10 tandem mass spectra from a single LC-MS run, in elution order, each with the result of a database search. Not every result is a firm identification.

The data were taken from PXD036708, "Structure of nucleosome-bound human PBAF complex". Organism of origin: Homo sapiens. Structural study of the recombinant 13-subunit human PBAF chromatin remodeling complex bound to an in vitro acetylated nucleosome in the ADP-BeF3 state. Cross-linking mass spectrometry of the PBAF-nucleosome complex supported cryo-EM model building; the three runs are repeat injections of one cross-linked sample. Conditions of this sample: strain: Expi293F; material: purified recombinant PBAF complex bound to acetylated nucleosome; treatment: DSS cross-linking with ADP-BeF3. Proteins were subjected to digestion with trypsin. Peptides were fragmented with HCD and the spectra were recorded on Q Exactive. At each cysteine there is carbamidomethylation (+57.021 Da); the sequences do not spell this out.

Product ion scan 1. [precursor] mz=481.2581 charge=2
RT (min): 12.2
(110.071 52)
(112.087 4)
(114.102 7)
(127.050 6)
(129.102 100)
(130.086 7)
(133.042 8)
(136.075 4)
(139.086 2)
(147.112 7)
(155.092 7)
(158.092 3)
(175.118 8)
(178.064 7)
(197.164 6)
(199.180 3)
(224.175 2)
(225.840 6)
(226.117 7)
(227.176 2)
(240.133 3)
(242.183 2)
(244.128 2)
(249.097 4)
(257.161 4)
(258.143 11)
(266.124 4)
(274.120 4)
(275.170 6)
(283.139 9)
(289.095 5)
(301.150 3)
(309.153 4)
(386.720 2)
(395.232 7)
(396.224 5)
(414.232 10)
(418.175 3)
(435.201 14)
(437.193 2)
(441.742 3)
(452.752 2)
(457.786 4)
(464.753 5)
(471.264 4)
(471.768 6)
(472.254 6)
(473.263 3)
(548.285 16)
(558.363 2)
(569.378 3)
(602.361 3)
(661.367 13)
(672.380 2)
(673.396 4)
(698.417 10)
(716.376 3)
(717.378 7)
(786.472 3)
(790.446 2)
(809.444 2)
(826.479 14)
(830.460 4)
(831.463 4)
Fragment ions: 147.112 -> y1 +K, 275.170 -> y2 +Q, 435.201 -> y3 +C, 548.285 -> y4 +I, 661.367 -> y5 +I, 395.232 -> y6++ +K, 452.752 -> y7++ +D, 301.150 -> b3 +GDK, 414.232 -> b4 +I, 129.102 -> y1-H2O, 130.086 -> y1-NH3, 257.161 -> y2-H2O, 258.143 -> y2-NH3, 418.175 -> y3-NH3, 386.720 -> y6-NH3++, 283.139 -> b3-H2O, 396.224 -> b4-H2O, 472.254 -> prec-H2O++, 133.042 -> C(cam) immonium
Assignment: GDKIICQK (confidence 99%)

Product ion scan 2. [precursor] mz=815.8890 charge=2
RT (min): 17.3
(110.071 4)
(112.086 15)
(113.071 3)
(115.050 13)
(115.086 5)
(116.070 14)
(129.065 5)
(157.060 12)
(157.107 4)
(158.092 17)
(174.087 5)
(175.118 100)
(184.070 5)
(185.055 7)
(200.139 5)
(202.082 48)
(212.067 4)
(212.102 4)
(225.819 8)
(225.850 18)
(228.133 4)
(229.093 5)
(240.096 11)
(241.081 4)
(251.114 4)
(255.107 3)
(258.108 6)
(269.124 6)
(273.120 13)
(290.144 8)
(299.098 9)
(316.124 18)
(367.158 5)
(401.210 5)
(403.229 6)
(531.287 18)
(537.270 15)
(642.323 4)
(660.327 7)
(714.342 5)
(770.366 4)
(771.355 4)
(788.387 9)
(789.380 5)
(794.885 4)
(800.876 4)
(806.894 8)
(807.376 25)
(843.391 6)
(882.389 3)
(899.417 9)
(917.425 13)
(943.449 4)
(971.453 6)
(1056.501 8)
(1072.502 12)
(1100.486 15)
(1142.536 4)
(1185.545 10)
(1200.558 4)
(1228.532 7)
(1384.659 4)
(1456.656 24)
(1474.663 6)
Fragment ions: 175.118 -> y1 +R, 290.144 -> y2 +D, 403.229 -> y3 +L, 531.287 -> y4 +Q, 660.327 -> y5 +E, 788.387 -> y6 +Q, 917.425 -> y7 +E, 537.270 -> y8++ +R, 202.082 -> b2 +SN, 316.124 -> b3 +N, 714.342 -> b6 +LER, 843.391 -> b7 +E, 971.453 -> b8 +Q, 1100.486 -> b9 +E, 1228.532 -> b10 +Q, 1456.656 -> b12 +LD, 157.107 -> y1-H2O, 158.092 -> y1-NH3, 273.120 -> y2-NH3, 642.323 -> y5-H2O, 770.366 -> y6-H2O, 771.355 -> y6-NH3, 899.417 -> y7-H2O, 1056.501 -> y8-NH3, 1185.545 -> y9-NH3, 184.070 -> b2-H2O, 185.055 -> b2-NH3, 299.098 -> b3-NH3, 174.087 -> a2, 943.449 -> a8, 1072.502 -> a9, 1200.558 -> a10, 806.894 -> prec-H2O++, 807.376 -> prec-NH3++, 200.139 -> NL-CO internal, 228.133 -> NL internal, 229.093 -> NN internal, 240.096 -> EQ-H2O internal, 258.108 -> EQ internal, 112.086 -> R-NH3 immonium
Assignment: SNNLEREQEQLDR (confidence 99%)

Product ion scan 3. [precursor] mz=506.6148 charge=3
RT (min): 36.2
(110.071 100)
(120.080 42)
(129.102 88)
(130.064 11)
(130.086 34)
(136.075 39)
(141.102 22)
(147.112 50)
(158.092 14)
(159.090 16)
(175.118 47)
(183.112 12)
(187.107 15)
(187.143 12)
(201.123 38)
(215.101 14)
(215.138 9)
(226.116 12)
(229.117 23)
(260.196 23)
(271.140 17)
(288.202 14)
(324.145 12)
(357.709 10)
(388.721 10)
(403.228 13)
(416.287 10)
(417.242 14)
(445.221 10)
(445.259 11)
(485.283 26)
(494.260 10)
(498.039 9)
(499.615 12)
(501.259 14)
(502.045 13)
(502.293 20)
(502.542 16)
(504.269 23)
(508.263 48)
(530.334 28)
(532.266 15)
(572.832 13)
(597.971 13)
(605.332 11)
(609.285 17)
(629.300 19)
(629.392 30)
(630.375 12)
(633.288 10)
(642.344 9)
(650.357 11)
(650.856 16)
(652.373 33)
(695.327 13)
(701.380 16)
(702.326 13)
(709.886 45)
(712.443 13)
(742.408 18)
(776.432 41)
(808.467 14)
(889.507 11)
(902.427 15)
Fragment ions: 147.112 -> y1 +K, 260.196 -> y2 +L, 416.287 -> y4 +GV, 530.334 -> y5 +N, 629.392 -> y6 +V, 776.432 -> y7 +M[Oxidation], 388.721 -> y7++, 889.507 -> y8 +L, 445.259 -> y8++, 652.373 -> y12++, 709.886 -> y13++ +D, 215.101 -> b2 +VD, 742.408 -> b7, 445.221 -> b8++ +M[Oxidation], 129.102 -> y1-H2O, 130.086 -> y1-NH3, 701.380 -> y13-NH3++, 187.107 -> a2, 485.283 -> prec-CH4SO+++, 271.140 -> VNG internal
Assignment: VDKQSALM[Oxidation]VNGVLK (confidence 99%)

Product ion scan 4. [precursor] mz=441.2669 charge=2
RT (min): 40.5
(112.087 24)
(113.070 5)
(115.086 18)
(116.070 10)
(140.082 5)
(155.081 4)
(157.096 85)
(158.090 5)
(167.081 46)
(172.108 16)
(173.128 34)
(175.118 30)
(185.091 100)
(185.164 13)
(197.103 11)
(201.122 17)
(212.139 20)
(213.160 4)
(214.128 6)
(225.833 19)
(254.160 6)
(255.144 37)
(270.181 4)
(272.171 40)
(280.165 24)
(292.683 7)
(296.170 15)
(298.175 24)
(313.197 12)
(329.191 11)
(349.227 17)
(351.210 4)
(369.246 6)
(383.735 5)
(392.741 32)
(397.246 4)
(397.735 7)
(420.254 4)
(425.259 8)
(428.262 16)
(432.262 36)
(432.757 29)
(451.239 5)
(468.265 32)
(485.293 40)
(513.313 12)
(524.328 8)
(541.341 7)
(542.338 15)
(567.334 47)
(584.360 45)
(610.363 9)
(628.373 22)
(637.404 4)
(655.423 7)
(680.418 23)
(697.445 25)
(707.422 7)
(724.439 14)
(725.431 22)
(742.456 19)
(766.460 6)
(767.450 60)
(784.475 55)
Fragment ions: 175.118 -> y1 +R, 432.262 -> y4 +SGL, 628.373 -> y6 +PV, 725.431 -> y7 +P, 254.160 -> b2 +RP, 351.210 -> b3 +P, 707.422 -> b7, 158.090 -> y1-NH3, 513.313 -> y5-H2O, 610.363 -> y6-H2O, 432.757 -> prec-NH3++, 112.087 -> R-NH3 immonium
Assignment: RPPVSGLR (confidence 60%); or something unlisted (confidence 40%)

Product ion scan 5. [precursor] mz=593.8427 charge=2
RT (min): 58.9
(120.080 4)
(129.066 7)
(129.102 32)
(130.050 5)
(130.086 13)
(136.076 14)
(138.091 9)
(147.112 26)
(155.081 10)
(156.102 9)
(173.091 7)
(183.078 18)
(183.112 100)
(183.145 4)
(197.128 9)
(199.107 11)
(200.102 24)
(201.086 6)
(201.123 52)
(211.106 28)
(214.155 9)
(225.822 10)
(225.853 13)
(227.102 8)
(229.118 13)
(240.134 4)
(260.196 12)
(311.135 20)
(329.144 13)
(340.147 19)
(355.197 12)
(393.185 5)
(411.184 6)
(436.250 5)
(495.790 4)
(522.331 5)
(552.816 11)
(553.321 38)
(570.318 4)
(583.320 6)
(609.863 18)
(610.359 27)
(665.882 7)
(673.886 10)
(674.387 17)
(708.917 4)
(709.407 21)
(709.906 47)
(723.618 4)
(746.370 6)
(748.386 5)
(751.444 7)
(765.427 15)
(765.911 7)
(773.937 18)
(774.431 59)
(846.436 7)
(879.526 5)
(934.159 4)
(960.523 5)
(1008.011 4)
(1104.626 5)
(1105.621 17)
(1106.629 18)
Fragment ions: no assignments
Assignment: unassigned

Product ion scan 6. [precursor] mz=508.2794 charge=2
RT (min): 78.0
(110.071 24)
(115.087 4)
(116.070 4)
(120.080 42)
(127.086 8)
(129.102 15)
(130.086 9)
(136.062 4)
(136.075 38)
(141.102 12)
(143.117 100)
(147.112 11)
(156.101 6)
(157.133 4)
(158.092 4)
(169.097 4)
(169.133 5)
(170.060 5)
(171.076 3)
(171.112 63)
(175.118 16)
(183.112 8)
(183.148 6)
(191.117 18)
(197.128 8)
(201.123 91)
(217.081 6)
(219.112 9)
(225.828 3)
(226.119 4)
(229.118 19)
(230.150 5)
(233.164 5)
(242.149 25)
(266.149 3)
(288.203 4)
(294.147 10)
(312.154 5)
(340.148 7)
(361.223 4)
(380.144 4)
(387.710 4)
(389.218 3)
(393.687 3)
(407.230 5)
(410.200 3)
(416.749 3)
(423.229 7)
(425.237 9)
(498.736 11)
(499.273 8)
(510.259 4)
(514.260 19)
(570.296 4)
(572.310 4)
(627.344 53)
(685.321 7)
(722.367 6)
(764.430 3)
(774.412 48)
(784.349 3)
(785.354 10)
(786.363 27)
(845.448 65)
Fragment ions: no assignments
Assignment: no reliable match

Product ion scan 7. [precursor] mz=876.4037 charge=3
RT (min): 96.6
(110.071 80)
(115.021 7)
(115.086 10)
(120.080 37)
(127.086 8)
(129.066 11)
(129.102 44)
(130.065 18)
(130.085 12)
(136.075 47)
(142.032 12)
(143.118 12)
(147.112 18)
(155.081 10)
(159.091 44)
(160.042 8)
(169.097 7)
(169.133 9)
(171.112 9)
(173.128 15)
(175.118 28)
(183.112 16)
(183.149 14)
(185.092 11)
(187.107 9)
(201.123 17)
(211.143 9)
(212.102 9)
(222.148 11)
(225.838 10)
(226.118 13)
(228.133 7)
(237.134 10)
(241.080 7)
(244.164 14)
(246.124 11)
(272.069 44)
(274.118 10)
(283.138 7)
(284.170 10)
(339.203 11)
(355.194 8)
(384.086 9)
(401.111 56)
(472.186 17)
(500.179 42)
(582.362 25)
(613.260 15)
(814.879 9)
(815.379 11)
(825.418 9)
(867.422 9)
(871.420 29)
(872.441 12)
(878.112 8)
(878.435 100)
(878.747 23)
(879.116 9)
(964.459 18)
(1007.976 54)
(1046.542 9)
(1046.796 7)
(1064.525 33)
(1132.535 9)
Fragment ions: no assignments
Assignment: none found

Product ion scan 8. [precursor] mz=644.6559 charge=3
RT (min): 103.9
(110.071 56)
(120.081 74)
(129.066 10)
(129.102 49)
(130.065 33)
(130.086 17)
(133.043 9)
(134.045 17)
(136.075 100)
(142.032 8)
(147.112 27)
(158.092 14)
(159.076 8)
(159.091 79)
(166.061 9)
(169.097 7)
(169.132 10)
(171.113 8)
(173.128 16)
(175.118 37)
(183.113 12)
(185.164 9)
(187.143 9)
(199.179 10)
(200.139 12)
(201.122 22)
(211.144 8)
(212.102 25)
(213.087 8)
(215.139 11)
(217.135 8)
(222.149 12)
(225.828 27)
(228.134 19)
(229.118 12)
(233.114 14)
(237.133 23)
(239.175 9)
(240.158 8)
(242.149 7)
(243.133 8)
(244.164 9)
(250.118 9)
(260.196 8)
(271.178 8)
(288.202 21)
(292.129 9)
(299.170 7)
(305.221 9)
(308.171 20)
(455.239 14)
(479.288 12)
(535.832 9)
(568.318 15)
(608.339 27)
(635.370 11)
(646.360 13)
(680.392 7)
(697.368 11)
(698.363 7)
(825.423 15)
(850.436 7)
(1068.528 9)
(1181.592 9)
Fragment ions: no assignments
Assignment: unknown

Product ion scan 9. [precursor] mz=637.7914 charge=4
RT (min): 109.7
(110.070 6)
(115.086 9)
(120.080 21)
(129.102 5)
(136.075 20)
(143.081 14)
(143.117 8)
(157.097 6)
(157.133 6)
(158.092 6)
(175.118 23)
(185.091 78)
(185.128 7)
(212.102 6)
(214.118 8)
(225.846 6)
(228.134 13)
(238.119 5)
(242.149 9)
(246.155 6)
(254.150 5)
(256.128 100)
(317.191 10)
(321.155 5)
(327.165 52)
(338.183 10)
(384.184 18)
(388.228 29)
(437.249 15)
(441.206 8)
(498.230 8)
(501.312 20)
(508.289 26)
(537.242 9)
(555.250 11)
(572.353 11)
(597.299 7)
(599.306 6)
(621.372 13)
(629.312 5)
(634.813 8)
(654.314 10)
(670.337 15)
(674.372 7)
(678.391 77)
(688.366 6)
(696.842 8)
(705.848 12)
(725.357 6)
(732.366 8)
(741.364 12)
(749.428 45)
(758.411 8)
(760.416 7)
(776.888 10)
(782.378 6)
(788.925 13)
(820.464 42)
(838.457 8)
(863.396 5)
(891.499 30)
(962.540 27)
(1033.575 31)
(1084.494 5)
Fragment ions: no assignments
Assignment: no reliable match

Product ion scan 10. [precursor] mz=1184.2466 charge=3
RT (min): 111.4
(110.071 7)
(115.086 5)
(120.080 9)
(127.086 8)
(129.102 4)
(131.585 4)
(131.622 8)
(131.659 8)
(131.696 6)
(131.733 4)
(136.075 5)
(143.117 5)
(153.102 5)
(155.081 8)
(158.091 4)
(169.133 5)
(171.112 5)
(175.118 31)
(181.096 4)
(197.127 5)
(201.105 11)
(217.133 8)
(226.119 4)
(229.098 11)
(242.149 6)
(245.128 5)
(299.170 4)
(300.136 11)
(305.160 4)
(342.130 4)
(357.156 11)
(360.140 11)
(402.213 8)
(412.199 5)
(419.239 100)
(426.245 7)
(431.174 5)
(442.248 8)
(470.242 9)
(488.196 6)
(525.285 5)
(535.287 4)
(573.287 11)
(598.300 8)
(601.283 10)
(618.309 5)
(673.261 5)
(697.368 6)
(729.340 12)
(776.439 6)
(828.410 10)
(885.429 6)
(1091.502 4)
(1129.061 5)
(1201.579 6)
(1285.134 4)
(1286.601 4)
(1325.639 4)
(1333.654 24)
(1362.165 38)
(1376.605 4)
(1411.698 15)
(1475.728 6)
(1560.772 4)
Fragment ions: 175.118 -> y1 +R, 419.239 -> y3 +PF, 1091.502 -> y9, 1376.605 -> y12 +PGM, 1129.061 -> y21++, 1285.134 -> y25++, 1333.654 -> y26++ +P, 1362.165 -> y27++ +G, 1411.698 -> y28++ +V, 1475.728 -> y29++ +Q, 1560.772 -> y31++ +GL, 229.098 -> b2 +MP, 360.140 -> b3 +M, 431.174 -> b4 +A, 488.196 -> b5 +G, 601.283 -> b6 +L, 729.340 -> b7 +Q, 828.410 -> b8 +V, 885.429 -> b9 +G, 158.091 -> y1-NH3, 305.160 -> y2-NH3, 402.213 -> y3-NH3, 342.130 -> b3-H2O, 201.105 -> a2, 573.287 -> a6, 127.086 -> GP-CO internal, 143.117 -> GL-CO internal, 155.081 -> GP internal, 171.112 -> GL internal, 217.133 -> PF-CO internal, 226.119 -> PAG internal, 242.149 -> LQ internal, 245.128 -> PF internal, 299.170 -> GLQ internal, 300.136 -> PMA internal, 357.156 -> PMAG internal, 470.242 -> PMAGL internal, 598.300 -> PMAGLQ internal, 120.080 -> F immonium
Assignment: MPMAGLQVGPPAGSPFGAAAPLRPGMPPTMMDPFR (confidence 90%)